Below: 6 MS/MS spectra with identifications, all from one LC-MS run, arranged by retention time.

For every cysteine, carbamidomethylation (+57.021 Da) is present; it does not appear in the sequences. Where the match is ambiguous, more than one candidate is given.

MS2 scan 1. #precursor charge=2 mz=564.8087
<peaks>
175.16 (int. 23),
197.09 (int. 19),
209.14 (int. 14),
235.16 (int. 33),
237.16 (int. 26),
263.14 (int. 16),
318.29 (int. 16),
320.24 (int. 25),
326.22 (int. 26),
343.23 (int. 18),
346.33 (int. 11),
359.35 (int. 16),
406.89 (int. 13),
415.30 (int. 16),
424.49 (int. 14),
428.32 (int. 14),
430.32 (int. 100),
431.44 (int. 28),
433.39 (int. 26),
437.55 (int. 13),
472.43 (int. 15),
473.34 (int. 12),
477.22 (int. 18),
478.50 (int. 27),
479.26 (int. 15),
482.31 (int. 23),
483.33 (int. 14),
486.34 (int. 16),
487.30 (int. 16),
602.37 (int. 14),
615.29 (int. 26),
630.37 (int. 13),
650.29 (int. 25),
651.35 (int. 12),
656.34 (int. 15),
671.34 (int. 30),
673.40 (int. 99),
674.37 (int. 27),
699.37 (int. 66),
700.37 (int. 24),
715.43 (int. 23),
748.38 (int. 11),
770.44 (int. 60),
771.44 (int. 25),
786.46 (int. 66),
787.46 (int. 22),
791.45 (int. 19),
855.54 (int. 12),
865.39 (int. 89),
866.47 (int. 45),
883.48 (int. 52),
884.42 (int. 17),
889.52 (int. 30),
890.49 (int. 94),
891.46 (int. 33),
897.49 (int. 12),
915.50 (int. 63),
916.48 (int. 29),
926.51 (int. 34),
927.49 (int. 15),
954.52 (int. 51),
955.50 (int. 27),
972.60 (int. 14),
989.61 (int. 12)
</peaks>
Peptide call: GREINEALAR [confident, 99%]
Assignments: y4 at 430.32; y6 at 673.40; b6 at 699.37; y7 at 786.46; y8 at 915.50; b7 at 770.44; b8 at 883.48; b9 at 954.52; y8 isotope at 916.48; y4 isotope at 431.44; y6 isotope at 674.37; b9 isotope at 955.50; b3-17 at 326.22; b7 isotope at 771.44; b6 isotope at 700.37; y1 at 175.16; y7 isotope at 787.46; b2-17 at 197.09; b3 at 343.23; b8 isotope at 884.42; y3 at 359.35; y6-17 at 656.34; a4 at 428.32; y8-18 at 897.49

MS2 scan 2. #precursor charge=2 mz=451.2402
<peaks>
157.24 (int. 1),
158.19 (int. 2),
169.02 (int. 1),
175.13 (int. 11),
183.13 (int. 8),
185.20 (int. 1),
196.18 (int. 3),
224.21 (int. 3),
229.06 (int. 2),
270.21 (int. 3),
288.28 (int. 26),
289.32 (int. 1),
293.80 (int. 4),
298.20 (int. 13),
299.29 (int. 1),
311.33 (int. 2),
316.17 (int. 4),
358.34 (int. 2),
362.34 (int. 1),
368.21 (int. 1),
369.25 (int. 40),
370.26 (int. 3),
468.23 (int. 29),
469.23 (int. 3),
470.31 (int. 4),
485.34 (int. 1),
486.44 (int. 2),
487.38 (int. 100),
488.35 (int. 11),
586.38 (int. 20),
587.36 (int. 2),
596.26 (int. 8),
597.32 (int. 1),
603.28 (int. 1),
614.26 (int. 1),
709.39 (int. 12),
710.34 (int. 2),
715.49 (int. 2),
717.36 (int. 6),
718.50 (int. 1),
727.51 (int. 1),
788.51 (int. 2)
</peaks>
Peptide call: EGEVAQIR [confident, 99%]
Assignments: y4 at 487.38; b5-18 at 468.23; y2 at 288.28; y5 at 586.38; b3-18 at 298.20; b7-18 at 709.39; y4 isotope at 488.35; y1 at 175.13; b6-18 at 596.26; y5^2+ at 293.80; b3 at 316.17; y4-17 at 470.31; y2-18 at 270.21; b5-18 isotope at 469.23; b5 at 486.44; y6 at 715.49; y5 isotope at 587.36

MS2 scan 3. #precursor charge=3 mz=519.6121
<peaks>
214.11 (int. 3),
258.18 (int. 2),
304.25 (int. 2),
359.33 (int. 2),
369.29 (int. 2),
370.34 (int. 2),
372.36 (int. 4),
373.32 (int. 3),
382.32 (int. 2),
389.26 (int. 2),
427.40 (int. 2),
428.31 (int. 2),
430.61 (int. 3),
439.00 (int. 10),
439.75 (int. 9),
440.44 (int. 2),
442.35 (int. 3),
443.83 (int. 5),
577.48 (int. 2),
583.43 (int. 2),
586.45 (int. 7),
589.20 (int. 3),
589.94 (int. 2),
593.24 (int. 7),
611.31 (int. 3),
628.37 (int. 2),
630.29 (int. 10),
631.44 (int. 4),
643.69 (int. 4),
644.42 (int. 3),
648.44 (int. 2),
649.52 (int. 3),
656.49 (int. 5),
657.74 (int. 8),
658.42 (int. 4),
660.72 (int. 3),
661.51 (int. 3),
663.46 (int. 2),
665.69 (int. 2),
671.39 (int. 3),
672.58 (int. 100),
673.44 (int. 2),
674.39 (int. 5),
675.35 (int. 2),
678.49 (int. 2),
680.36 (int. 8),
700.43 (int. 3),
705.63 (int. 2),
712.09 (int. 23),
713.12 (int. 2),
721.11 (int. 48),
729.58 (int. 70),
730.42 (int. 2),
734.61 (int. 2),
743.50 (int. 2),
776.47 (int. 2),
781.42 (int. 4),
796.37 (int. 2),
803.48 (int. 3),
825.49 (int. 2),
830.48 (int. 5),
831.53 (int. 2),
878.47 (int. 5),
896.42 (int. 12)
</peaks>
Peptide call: VNGDEIVSIEEKPK [confident, 99%]
Assignments: y12^2+ at 672.58; y13^2+ at 729.58; y5 at 630.29; y10^2+ at 586.45; y7 at 830.48; y5 isotope at 631.44; b6-17 at 611.31; b2 at 214.11; y6 at 743.50; b6 at 628.37; y7 isotope at 831.53

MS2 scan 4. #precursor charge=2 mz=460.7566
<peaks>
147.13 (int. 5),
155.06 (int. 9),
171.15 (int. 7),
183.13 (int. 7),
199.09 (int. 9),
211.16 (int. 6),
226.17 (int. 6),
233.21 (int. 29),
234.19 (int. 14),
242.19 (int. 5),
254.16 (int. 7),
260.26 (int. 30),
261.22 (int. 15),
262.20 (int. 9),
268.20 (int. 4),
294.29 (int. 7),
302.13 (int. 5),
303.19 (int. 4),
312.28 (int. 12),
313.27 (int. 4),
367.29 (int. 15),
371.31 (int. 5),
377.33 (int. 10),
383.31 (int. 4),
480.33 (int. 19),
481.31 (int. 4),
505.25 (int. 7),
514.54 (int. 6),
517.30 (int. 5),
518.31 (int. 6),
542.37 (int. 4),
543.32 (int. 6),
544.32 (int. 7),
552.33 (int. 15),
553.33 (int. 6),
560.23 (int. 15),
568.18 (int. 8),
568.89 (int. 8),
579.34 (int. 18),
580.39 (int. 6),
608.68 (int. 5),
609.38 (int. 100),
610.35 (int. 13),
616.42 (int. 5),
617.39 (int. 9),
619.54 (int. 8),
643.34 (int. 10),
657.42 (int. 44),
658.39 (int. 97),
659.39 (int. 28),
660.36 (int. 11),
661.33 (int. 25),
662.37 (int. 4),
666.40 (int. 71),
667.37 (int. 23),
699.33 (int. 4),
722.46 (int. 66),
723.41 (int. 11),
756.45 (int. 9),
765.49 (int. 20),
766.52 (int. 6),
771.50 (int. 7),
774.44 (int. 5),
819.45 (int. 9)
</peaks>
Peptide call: TPLGYELK [confident, 99%]
Assignments: y5 at 609.38; y6 at 722.46; y2 at 260.26; b6 at 661.33; y4 at 552.33; y5 isotope at 610.35; b3 at 312.28; y6 isotope at 723.41; b6-18 at 643.34; b2 at 199.09; y7 at 819.45; b7-18 at 756.45; a2 at 171.15; b3-18 at 294.29; y4 isotope at 553.33; b7 at 774.44; y1 at 147.13; y3-18 at 371.31; y2-18 at 242.19; b6 isotope at 662.37

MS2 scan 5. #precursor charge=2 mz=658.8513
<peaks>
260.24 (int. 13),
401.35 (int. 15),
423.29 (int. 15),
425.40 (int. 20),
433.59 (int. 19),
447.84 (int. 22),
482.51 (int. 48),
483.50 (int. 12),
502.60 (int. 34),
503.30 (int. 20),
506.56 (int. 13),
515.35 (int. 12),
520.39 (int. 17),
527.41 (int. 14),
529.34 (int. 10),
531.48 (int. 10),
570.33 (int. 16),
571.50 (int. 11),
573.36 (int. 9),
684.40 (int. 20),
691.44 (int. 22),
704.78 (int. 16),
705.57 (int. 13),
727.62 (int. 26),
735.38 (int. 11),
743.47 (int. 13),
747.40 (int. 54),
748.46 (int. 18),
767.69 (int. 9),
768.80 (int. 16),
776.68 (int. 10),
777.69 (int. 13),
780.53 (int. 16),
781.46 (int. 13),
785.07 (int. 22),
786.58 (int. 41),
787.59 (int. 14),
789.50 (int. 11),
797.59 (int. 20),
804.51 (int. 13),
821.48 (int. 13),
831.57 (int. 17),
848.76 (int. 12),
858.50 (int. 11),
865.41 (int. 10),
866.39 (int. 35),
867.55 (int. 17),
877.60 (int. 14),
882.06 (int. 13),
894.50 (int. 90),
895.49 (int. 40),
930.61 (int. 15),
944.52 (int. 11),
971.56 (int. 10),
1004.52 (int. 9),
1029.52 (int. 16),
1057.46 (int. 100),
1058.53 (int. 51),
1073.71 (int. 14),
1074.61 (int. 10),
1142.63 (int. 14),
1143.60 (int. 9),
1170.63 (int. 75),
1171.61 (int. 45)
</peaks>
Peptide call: SREFINFYLK [confident, 99%]
Assignments: b8 at 1057.46; b7 at 894.50; b9 at 1170.63; b6 at 747.40; b8 isotope at 1058.53; b9 isotope at 1171.61; b7 isotope at 895.49; y6 at 797.59; b4-17 at 503.30; y5 at 684.40; b6 isotope at 748.46; a8 at 1029.52; y4 at 570.33; y3 at 423.29; y8 at 1073.71; a9 at 1142.63; y2 at 260.24; y7 at 944.52; y8 isotope at 1074.61

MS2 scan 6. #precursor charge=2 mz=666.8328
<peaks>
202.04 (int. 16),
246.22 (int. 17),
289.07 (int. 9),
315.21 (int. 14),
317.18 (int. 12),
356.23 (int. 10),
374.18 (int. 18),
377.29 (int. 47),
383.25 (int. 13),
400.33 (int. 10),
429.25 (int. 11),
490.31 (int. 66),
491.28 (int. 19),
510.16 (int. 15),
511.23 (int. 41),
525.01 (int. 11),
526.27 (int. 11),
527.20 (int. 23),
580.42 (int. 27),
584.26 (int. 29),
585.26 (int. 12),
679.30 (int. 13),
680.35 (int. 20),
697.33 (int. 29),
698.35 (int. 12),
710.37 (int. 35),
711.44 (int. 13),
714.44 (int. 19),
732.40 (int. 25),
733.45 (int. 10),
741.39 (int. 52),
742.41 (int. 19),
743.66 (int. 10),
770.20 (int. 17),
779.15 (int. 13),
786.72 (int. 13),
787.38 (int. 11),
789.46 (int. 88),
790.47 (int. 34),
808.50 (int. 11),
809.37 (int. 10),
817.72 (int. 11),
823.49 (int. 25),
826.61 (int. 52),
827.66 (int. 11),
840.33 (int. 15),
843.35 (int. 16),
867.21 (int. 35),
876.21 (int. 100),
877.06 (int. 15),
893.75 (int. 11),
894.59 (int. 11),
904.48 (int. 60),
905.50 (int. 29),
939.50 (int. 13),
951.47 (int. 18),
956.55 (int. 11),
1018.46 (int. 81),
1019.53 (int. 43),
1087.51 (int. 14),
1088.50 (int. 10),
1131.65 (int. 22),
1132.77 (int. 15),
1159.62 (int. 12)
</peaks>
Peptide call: SNLNDGIELMAR [confident, 99%]
Assignments: y7 at 789.46; y9 at 1018.46; y4 at 490.31; y8 at 904.48; y3 at 377.29; y9 isotope at 1019.53; y7 isotope at 790.47; b7-17 at 697.33; b6-17 at 584.26; y8 isotope at 905.50; y6 at 732.40; b5-17 at 527.20; y10 at 1131.65; b7 or y6-18 at 714.44; y4 isotope at 491.28; y2 at 246.22; b2 at 202.04; b8 at 843.35; y10 isotope at 1132.77; b3 at 315.21; b10 at 1087.51; b9-17 at 939.50; b6-17 isotope at 585.26; b7-17 isotope at 698.35; b4 at 429.25; b9 at 956.55; b5-18 at 526.27; y6 isotope at 733.45; b10 isotope at 1088.50

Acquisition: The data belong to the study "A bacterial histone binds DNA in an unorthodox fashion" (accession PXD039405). The study tests whether the histone-fold protein Bd0055 is an abundant chromatin component in the predatory bacterium Bdellovibrio bacteriovorus. Label-free proteomics was done on whole cell extracts of attack-phase cells and on sucrose-gradient fractions (soluble top fraction versus nucleoid fraction) to measure protein abundance and nucleoid enrichment. This deposit holds whole cell extract runs and top-fraction runs, each in duplicate. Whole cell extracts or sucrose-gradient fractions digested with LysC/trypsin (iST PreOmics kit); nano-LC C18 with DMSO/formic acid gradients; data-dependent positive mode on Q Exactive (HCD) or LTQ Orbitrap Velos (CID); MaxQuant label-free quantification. Sample details: organism: Bdellovibrio bacteriovorus; material: cells; extract: sucrose gradient top fraction (soluble cytosolic proteins); method: LTQ Orbitrap Velos, CID, 120 min stepped gradient. The protease here was trypsin. Fragmentation = CID. Expect fragment mass errors of up to 0.5 m/z.